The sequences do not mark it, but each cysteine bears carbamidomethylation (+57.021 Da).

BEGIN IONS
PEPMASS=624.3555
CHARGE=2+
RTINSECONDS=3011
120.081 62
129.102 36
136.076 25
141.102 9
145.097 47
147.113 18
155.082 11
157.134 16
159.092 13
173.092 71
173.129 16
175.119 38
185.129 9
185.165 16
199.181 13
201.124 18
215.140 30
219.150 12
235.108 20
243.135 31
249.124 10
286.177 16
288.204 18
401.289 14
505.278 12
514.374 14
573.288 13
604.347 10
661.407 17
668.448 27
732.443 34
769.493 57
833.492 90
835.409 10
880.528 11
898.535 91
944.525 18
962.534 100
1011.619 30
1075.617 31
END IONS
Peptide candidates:
* TAIETAM(+15.99)LLLR, 0.98
Theoretical neutral mass: 1246.6955 Da | Cleavages seen: 9 of 10 | Observed mass: 1246.696 Da
Fragment matches: 175.119 y_1; 288.204 y_2; 401.289 y_3; 514.374 y_4; 661.407 y_5; 732.443 y_6; 833.492 y_7; 962.534 y_8; 1075.617 y_9; 173.092 b_2; 286.177 b_3; 668.448 y_6-CH4SO; 769.493 y_7-CH4SO; 898.535 y_8-CH4SO; 944.525 y_8-H2O; 1011.619 y_9-CH4SO; 155.082 b_2-H2O; 145.097 a_2; 157.134 int. AI-CO; 185.129 int. AI; 215.140 int. IE-CO; 243.135 int. IE

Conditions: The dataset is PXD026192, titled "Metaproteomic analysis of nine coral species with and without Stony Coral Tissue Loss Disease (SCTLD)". Metaproteomic survey of the coral holobiont in nine reef-building coral species sampled as apparently healthy colonies or colonies with Stony Coral Tissue Loss Disease (SCTLD), to find molecular traits of disease progression shared across species. The runs here cover six species. The sample: organism: Dichocoenia stokesii; material: coral nubbin (tissue with skeleton). Proteolysis was carried out with trypsin. Instrument for these spectra: Orbitrap Fusion Lumos.